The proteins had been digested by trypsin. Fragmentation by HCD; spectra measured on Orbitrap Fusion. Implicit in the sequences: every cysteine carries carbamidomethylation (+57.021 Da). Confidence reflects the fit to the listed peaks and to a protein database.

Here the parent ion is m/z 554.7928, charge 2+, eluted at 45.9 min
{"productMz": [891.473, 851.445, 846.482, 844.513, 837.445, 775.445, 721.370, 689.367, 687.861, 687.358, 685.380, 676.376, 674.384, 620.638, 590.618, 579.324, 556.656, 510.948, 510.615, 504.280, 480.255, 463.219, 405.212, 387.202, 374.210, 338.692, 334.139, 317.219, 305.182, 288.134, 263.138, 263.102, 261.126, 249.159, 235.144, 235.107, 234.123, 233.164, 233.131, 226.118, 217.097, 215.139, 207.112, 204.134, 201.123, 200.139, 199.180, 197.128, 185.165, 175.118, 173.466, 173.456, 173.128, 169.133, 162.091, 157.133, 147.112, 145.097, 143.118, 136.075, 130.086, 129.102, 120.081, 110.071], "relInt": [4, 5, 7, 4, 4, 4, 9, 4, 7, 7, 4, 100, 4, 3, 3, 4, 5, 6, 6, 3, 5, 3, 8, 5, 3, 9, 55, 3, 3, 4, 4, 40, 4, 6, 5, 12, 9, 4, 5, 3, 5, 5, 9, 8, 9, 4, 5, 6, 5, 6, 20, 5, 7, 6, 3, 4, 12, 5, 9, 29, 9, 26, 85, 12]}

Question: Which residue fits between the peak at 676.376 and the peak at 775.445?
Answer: The residue matching the gap of 99.069 is valine (V), residue mass 99.068.

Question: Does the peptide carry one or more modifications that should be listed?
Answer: No, none to report.

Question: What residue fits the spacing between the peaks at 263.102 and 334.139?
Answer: Measured gap 71.037 versus residue mass 71.037: a match to alanine (A).

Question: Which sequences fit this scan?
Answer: FDAVPVFTGR
Certainty: 99%

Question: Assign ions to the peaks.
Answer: y6 676.376, F immonium 120.081, b3 334.139, b2 263.102, a2 235.107, y6++ 338.692, int. VFTG 405.212, y8 846.482, int. VP-CO 169.133, y1 175.118, int. VP 197.128, y4 480.255, y7 775.445, y5 579.324

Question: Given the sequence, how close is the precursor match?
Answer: From the calculated m/z, 554.7929, an error of -0.2 ppm follows.

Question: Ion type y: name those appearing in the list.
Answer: y1, y4, y5, y6, y7 and y8.

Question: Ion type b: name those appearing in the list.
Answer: b2 and b3.

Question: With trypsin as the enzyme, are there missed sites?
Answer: Missed cleavages: none.